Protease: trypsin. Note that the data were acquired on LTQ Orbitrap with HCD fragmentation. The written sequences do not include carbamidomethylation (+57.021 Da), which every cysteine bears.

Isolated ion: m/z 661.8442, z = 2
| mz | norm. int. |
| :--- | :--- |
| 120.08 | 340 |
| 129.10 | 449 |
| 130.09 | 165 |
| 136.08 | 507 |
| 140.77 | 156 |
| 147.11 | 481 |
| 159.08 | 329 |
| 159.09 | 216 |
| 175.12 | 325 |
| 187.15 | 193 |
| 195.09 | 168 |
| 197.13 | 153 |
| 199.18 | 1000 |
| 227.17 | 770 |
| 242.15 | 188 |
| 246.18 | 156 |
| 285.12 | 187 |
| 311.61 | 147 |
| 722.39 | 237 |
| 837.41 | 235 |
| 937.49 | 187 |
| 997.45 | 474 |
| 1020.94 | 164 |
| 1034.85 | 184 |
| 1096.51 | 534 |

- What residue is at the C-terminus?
  Lysine, K.

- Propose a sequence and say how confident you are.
  ILVCDNGTGFVK 0.85; or IIVCDNGTGFVK 0.10

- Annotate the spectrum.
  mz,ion
199.18,a2
227.17,b2
1096.51,y10
147.11,y1
997.45,y9
129.10,y1-H2O
120.08,imm(F)
159.08,internal GT
722.39,y7
837.41,y8
130.09,y1-NH3
246.18,y2